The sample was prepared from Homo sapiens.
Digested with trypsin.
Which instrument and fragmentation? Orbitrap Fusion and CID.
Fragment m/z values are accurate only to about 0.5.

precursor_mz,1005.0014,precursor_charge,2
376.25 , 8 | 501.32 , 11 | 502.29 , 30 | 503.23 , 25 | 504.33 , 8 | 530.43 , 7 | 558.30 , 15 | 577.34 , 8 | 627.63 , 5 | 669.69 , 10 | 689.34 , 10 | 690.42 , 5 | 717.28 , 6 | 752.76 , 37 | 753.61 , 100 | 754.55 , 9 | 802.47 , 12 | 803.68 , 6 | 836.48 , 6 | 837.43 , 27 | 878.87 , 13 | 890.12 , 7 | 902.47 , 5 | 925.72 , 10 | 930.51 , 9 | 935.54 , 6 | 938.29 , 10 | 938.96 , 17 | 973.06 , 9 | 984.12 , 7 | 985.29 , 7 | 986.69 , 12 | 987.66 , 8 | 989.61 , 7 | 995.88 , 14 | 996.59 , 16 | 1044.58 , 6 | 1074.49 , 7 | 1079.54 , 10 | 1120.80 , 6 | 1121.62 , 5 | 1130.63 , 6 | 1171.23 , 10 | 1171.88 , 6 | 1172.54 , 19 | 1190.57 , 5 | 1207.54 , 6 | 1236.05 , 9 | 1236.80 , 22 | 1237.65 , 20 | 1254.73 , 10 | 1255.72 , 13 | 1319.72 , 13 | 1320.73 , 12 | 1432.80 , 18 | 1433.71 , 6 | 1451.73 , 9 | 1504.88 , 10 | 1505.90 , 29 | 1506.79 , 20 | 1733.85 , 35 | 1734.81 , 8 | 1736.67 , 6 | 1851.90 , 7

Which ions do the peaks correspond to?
[(577.34, "y5"), (837.43, "y7"), (1079.54, "y9"), (1207.54, "y10"), (1451.73, "y12"), (558.30, "b3"), (689.34, "b4"), (802.47, "b5"), (930.51, "b6"), (1044.58, "b7"), (1172.54, "b8"), (1319.72, "b9"), (1432.80, "b10"), (1733.85, "b13"), (502.29, "y4-18"), (1190.57, "y10-17"), (530.43, "a3"), (902.47, "a6"), (995.88, "prec-18(2+)"), (1734.81, "b13+i")]

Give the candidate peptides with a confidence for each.
[+229.1629]-AQEMLQNQFIGEDTR, probability 0.99

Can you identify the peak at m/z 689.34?
The signal at m/z 689.34 corresponds to b4, namely the first 4 residues (AQEM), charge 1+.

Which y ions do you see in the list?
y5, y7, y9, y10 and y12.

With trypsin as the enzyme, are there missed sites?
No.

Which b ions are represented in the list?
b3, b4, b5, b6, b7, b8, b9, b10 and b13.